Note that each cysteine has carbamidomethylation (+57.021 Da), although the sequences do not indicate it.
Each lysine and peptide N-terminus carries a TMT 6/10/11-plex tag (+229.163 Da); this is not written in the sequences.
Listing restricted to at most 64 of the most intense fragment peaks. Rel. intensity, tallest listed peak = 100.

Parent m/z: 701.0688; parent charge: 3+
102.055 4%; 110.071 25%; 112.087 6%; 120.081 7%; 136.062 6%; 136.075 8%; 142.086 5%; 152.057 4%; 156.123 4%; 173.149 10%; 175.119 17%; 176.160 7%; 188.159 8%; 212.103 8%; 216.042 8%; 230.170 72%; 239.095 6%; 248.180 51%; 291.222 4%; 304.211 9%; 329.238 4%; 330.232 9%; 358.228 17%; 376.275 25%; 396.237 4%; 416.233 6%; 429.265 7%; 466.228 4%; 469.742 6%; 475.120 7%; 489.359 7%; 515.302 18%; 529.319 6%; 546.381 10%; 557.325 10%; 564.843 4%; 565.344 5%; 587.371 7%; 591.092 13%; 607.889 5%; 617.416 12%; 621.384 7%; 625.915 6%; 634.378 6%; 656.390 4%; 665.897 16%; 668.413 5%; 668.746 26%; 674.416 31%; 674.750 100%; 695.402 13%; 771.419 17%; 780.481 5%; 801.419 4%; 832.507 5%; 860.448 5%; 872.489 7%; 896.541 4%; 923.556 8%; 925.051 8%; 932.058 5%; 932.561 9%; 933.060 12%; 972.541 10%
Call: QAQVDKLY[Phospho]AGLK (very high, 99%)
Molecular formula: C84[13C]12H161N19[15N]3O27P
Mass error: -5.1 ppm
Share of listed intensity explained: 35%
Bond coverage: 11 of 11
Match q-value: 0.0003
Organism: Homo sapiens
Precursor neutral mass: 2100.185 Da
Order taken from the database: none
Annotated peaks: 230.170 (tag ion); 376.275 (y_1); 771.419 (b_5); 358.228 (b_1); 665.897 (y_7 2+); 695.402 (parent-NH3 3+); 617.416 (y_4); 557.325 (b_3); 546.381 (y_3); 330.232 (a_1); 136.075 (Imm-Y); 216.042 (Imm-Y(ph)); 489.359 (y_2); 872.489 (y_11 2+); 621.384 (b_7 2+); 429.265 (b_2); 565.344 (b_6 2+ isotope); 860.448 (y_5); 668.413 (parent-H3PO4 3+); 564.843 (b_6 2+); 656.390 (b_4)

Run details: The origin of the sample is Homo sapiens. The sample: strain: patient-derived xenograft line GBM12; material: glioblastoma xenograft tumour tissue; health: glioblastoma; method: TMT10plex labelling. The digest was prepared with trypsin. Fragmentation was done with HCD.